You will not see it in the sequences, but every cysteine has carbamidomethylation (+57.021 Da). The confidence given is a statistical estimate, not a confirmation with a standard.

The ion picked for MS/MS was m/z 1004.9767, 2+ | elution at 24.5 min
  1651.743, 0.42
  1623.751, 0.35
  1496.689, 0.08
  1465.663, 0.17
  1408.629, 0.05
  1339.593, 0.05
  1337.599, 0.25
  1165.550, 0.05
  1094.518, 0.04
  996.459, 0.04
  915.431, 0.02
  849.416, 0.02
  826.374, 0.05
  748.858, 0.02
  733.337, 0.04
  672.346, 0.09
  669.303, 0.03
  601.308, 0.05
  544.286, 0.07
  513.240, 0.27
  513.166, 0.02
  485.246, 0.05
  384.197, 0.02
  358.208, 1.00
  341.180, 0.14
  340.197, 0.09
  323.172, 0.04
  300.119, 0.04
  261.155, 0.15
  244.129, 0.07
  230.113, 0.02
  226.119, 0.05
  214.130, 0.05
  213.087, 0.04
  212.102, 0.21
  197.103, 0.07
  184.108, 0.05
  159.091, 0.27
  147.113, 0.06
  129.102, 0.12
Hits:
* GRP(+15.99)GEPPAASSAAGDAGWPNK (likely)
Precursor neutral mass: 2007.939 Da
Ion assignments: 147.113 = y1+, 261.155 = y2+, 358.208 = y3+, 544.286 = y4+, 601.308 = y5+, 672.346 = y6+, 915.431 = y9+, 748.858 = y16++, 214.130 = b2+, 384.197 = b4+, 513.240 = b5+, 849.416 = b9+, 1094.518 = b12+, 1165.550 = b13+, 1337.599 = b15+, 669.303 = b15++, 1408.629 = b16+, 1465.663 = b17+, 733.337 = b17++, 1651.743 = b18+, 826.374 = b18++, 129.102 = y1-H2O+, 244.129 = y2-NH3+, 340.197 = y3-H2O+, 341.180 = y3-NH3+, 197.103 = b2-NH3+, 485.246 = a5+, 1623.751 = a18+, 996.459 = precursor-NH3++, 184.108 = internal PN-CO, 212.102 = internal PN, 230.113 = internal AAS, 300.119 = internal P(+15.99)GE, 159.091 = W immonium

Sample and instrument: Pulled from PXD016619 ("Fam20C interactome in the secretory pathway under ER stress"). The sample was prepared from Homo sapiens. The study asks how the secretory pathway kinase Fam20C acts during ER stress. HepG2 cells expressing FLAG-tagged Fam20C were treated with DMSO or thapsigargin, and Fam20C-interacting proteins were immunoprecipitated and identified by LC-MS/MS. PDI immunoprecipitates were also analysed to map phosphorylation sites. Recorded for this sample: strain: HepG2; material: cells; genotype: FLAG-tagged Fam20C overexpression; extract: anti-FLAG immunoprecipitation, in-gel digest. The peptides come from proteins digested with trypsin. The instrument was Q Exactive, and the fragmentation method was HCD.